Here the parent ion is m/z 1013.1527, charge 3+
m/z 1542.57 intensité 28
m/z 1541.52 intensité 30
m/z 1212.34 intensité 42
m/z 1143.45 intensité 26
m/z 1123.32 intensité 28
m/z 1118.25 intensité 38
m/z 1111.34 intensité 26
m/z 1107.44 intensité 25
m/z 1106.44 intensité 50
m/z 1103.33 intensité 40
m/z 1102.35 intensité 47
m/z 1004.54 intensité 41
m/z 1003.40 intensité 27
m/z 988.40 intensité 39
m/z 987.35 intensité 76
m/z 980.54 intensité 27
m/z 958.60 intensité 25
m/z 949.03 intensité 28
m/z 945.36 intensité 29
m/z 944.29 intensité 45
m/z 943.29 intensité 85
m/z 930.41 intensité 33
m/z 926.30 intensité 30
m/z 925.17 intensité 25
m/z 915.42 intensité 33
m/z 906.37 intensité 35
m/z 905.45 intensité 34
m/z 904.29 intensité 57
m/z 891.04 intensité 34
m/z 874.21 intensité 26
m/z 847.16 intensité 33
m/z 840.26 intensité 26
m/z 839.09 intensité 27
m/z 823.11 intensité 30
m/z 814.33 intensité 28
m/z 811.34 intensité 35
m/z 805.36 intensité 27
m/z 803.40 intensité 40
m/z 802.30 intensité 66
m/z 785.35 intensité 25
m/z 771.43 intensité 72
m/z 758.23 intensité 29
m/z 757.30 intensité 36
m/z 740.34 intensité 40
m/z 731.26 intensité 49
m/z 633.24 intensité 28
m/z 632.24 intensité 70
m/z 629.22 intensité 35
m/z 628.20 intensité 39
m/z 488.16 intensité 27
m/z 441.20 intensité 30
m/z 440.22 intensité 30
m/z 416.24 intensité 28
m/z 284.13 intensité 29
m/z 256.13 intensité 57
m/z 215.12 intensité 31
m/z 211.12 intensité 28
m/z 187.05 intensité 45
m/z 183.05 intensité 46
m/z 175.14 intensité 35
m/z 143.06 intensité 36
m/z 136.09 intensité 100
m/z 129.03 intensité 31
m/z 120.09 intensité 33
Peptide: [+57.0215]-LLSQEEGEYYNIPINDDGQAVSELQR, probability 55%; LLSQE[+57.0215]EGEYYNIPINDDGQAVSELQR, probability 5%
Localization is not certain.
Observed mass: 3036.436 Da
Peak assignments, assuming the first: 175.14 -> y1; 416.24 -> y3; 632.24 -> y5; 731.26 -> y6; 802.30 -> y7; 930.41 -> y8; 987.35 -> y9; 1102.35 -> y10; 1541.52 -> y14; 771.43 -> y14++; 284.13 -> b2; 628.20 -> b5; 757.30 -> b6; 814.33 -> b7; 943.29 -> b8; 1106.44 -> b9; 1118.25 -> b19++; 785.35 -> y7-NH3; 926.30 -> b8-NH3; 143.06 -> a1; 256.13 -> a2; 136.09 -> imm(Y); 633.24 -> y5 iso1; 803.40 -> y7 iso1; 944.29 -> b8 iso1; 988.40 -> y9 iso1; 1103.33 -> y10 iso1; 1107.44 -> b9 iso1; 1542.57 -> y14 iso1

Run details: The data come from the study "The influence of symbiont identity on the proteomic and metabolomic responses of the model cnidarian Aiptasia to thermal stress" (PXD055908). The origin of the sample is Exaiptasia diaphana. Sample conditions: material: host tissue fraction (symbionts removed). Protein cleavage by trypsin. For these measurements the instrument was Orbitrap Fusion Lumos and fragmentation was done by HCD. Fragment m/z values are accurate only to about 0.5.